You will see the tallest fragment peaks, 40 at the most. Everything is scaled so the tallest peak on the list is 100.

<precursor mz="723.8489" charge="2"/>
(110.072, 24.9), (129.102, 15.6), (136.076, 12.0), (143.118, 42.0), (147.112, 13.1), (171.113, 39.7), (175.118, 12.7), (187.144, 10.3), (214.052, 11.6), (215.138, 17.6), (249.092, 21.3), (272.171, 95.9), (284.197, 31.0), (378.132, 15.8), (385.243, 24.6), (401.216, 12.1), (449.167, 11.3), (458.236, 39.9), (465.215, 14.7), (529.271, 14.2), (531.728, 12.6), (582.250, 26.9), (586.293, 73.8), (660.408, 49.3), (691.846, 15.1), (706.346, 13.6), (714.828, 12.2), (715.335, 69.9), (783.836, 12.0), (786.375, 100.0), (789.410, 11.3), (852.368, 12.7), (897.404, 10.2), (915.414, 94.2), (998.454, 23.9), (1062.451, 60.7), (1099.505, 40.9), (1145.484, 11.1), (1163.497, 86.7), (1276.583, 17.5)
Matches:
  GIITM(+15.99)EAEGAGEPR, 99%
Formula: C59H99N17O23S | Monoisotopic mass: 1445.6820 Da | Bonds covered: 12 of 13 | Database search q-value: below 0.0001 | Order not shown by the fragments: G1-I2
Marked peaks: {"143.118": "a2", "171.113": "b2", "175.118": "y1", "187.144": "int IT-CO", "215.138": "int IT", "249.092": "int TM(+15.99)", "272.171": "y2", "284.197": "b3", "378.132": "int TM(+15.99)E", "385.243": "b4", "401.216": "y3", "449.167": "int TM(+15.99)EA", "458.236": "y4", "529.271": "y5", "531.728": "y10++", "582.250": "y11++", "586.293": "y6", "691.846": "prec-CH4SO++", "715.335": "y7", "786.375": "y8", "897.404": "y9-H2O", "915.414": "y9", "998.454": "y10-CH4SO", "1062.451": "y10", "1099.505": "y11-CH4SO", "1145.484": "y11-H2O", "1163.497": "y11", "1276.583": "y12"}

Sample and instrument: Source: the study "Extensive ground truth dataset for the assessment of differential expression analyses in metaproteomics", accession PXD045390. Digestion protease: trypsin. Instrument = Orbitrap Exploris 480; fragmentation = HCD.